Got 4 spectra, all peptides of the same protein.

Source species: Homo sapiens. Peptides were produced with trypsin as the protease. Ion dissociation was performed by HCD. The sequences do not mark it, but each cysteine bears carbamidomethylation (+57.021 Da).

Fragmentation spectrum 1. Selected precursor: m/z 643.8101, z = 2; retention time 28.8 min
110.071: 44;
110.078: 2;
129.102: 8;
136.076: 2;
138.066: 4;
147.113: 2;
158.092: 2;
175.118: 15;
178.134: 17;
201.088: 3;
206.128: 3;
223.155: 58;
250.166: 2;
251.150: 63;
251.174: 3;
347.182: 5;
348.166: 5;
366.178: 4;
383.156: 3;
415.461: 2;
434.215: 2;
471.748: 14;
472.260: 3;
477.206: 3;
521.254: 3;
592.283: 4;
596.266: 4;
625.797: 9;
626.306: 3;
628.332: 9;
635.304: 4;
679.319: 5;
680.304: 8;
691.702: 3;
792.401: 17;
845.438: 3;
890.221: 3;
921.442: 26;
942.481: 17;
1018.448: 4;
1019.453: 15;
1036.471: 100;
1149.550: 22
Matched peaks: 175.118 -> y1+ +R, 434.215 -> y3+ +MQ, 521.254 -> y4+ +S, 592.283 -> y5+ +A, 679.319 -> y6+ +S, 792.401 -> y7+ +L, 921.442 -> y8+ +E, 1036.471 -> y9+ +N(deam), 1149.550 -> y10+ +L, 251.150 -> b2+ +HL, 366.178 -> b3+ +N(deam), 348.166 -> b6++ +ELS, 158.092 -> y1-NH3+, 1018.448 -> y9-H2O+, 1019.453 -> y9-NH3+, 477.206 -> b4-H2O+, 223.155 -> a2+, 635.304 -> precursor-NH3++, 110.071 -> Imm-H
Call: HLN(deam)ELSASMQR, very strong, 99%

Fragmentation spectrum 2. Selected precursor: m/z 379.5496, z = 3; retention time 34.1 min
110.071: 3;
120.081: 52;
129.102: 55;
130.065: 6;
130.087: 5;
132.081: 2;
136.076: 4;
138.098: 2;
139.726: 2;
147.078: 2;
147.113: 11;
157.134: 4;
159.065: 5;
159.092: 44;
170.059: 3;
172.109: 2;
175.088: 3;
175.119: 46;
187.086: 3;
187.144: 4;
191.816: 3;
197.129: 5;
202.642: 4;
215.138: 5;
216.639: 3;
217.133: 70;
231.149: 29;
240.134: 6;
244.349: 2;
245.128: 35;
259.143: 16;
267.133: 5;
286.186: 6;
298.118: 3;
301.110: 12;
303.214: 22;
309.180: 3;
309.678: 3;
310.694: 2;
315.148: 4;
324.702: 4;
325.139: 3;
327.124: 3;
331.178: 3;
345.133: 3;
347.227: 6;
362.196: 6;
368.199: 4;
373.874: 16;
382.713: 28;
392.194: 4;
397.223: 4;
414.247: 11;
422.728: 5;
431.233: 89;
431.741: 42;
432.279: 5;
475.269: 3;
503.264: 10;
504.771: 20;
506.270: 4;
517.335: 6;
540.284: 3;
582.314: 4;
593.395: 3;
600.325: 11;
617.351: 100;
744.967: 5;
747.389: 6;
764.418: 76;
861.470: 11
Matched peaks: 175.119 -> y1+ +R, 303.214 -> y2+ +K, 617.351 -> y4+ +WQ, 309.180 -> y4++, 764.418 -> y5+ +F, 382.713 -> y5++, 861.470 -> y6+ +P, 504.771 -> y7++ +F, 286.186 -> y2-NH3+, 414.247 -> y3-NH3+, 600.325 -> y4-NH3+, 747.389 -> y5-NH3+, 422.728 -> y6-NH3++, 259.143 -> b2-NH3+, 503.264 -> b4-NH3+, 373.874 -> precursor-NH3+++, 217.133 -> int FP-CO, 245.128 -> int FP, 392.194 -> int FPF, 120.081 -> Imm-F, 159.092 -> Imm-W
Call: KFPFWQKR, very strong, 99%

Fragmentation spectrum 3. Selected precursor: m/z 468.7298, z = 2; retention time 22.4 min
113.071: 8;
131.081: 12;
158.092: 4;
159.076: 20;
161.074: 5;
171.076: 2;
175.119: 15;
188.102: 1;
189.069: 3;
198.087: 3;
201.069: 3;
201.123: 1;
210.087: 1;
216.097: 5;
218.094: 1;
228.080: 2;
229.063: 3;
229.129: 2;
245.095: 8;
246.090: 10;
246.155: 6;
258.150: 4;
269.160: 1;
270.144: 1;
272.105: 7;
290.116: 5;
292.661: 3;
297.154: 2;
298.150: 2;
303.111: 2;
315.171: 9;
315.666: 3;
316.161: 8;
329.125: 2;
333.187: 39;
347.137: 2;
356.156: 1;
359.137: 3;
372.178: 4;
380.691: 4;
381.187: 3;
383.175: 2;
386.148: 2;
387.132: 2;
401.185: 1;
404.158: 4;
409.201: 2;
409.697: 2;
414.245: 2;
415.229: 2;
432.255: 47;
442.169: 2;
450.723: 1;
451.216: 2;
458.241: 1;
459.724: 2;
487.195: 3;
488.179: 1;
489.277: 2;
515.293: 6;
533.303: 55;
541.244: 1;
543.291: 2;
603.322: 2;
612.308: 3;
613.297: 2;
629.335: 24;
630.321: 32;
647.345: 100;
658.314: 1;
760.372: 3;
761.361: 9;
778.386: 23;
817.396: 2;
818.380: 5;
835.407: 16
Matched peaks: 175.119 -> y1+ +R, 246.155 -> y2+ +A, 333.187 -> y3+ +S, 432.255 -> y4+ +V, 533.303 -> y5+ +T, 647.345 -> y6+ +N, 778.386 -> y7+ +M, 835.407 -> y8+ +G, 159.076 -> b2+ +TG, 290.116 -> b3+ +M, 404.158 -> b4+ +N, 158.092 -> y1-NH3+, 229.129 -> y2-NH3+, 316.161 -> y3-NH3+, 414.245 -> y4-H2O+, 415.229 -> y4-NH3+, 515.293 -> y5-H2O+, 258.150 -> y5-H2O++, 629.335 -> y6-H2O+, 630.321 -> y6-NH3+, 315.171 -> y6-H2O++, 315.666 -> y6-NH3++, 760.372 -> y7-H2O+, 761.361 -> y7-NH3+, 380.691 -> y7-H2O++, 381.187 -> y7-NH3++, 817.396 -> y8-H2O+, 818.380 -> y8-NH3+, 409.201 -> y8-H2O++, 409.697 -> y8-NH3++, 272.105 -> b3-H2O+, 386.148 -> b4-H2O+, 387.132 -> b4-NH3+, 487.195 -> b5-H2O+, 488.179 -> b5-NH3+, 131.081 -> a2+, 459.724 -> precursor-H2O++, 161.074 -> int GM-CO, 188.102 -> int NT-CO, 189.069 -> int GM, 198.087 -> int NT-H2O, 201.123 -> int TV, 216.097 -> int NT, 218.094 -> int MN-CO, 246.090 -> int MN, 303.111 -> int GMN, 329.125 -> int MNT-H2O, 347.137 -> int MNT
Call: TGMNTVSAR, very strong, 99%

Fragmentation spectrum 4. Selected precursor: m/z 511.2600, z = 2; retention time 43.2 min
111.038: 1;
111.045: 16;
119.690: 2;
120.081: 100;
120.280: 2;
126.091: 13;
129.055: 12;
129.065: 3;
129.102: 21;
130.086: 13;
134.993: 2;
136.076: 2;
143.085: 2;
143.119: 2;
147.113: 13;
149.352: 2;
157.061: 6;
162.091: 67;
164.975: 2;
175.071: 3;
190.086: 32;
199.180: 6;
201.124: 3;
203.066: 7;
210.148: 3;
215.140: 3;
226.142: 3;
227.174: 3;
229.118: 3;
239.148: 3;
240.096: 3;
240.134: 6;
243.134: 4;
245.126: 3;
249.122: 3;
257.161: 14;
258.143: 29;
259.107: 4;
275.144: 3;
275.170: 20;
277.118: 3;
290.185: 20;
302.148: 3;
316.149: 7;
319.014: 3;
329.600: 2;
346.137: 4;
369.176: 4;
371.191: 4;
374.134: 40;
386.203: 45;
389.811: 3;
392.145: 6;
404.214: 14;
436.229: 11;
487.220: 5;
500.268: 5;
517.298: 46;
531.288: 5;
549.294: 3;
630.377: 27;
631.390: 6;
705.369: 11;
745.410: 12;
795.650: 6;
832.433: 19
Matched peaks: 147.113 -> y1+ +K, 275.170 -> y2+ +Q, 404.214 -> y3+ +E, 517.298 -> y4+ +I, 630.377 -> y5+ +I, 745.410 -> y6+ +D, 832.433 -> y7+ +S, 190.086 -> b1+ +(ac)-F, 277.118 -> b2+ +S, 392.145 -> b3+ +D, 129.102 -> y1-H2O+, 130.086 -> y1-NH3+, 257.161 -> y2-H2O+, 258.143 -> y2-NH3+, 386.203 -> y3-H2O+, 500.268 -> y4-NH3+, 259.107 -> b2-H2O+, 374.134 -> b3-H2O+, 487.220 -> b4-H2O+, 162.091 -> a1+, 249.122 -> a2+, 175.071 -> int SD-CO, 199.180 -> int II-CO, 201.124 -> int DI-CO, 203.066 -> int SD, 215.140 -> int IE-CO, 227.174 -> int II, 229.118 -> int DI, 243.134 -> int IE, 316.149 -> int SDI, 371.191 -> int IEQ, 120.081 -> Imm-F
Call: (ac)-FSDIIEQK, very strong, 99%

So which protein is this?
Protein FAM200C (FAM200C, Q8IZ13).

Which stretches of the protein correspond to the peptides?
HLNELSASMQR (383-393), TGMNTVSAR (394-402), KFPFWQKR (411-418), FSDIIEQK (579-586).

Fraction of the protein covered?
The peptides cover 36 of the 594 residues, i.e. 6%.